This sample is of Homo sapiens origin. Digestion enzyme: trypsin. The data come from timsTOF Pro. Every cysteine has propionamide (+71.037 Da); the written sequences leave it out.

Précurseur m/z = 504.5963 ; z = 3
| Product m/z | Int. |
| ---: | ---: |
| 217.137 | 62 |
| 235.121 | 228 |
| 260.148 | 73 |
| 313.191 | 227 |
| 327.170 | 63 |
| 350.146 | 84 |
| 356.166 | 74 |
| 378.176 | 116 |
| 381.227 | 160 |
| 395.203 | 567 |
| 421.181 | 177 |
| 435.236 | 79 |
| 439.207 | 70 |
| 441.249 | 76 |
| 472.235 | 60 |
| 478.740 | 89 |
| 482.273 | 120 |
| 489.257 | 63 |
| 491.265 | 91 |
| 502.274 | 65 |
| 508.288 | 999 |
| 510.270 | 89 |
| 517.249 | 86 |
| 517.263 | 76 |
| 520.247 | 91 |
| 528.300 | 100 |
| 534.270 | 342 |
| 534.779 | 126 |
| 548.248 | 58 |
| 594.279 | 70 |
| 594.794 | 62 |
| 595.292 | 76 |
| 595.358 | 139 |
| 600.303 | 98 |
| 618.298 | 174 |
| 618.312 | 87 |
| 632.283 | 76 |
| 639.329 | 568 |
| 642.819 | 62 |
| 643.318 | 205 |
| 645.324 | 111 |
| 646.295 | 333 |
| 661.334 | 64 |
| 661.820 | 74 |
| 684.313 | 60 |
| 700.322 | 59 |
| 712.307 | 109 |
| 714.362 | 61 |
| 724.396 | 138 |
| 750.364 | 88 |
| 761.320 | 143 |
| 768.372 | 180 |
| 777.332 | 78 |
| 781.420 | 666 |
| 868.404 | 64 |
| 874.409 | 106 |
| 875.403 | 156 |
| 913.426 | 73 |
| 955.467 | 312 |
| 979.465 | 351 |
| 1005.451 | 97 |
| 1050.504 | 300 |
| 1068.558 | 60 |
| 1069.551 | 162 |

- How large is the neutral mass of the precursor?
  1510.767 Da, obtained as 3 × (m/z − 1.00728).

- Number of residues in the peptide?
  Length: 13 residues.

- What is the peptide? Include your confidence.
  AQIMLCGEITHPK - 0.99

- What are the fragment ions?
  313.19  b3
381.23  y3
482.27  y4
534.78  y9++
595.36  y5
600.30  y10++
724.40  y6
781.42  y7
955.47  y8
1068.56  y9
Probably co-isolated: IDPHAPNEMLYGR [z=3] - y3 395.20, y4 508.29, b5 534.27, y5 639.33, y6 768.37, b8 874.41, y8 979.47, b9 1005.45, y9 1050.50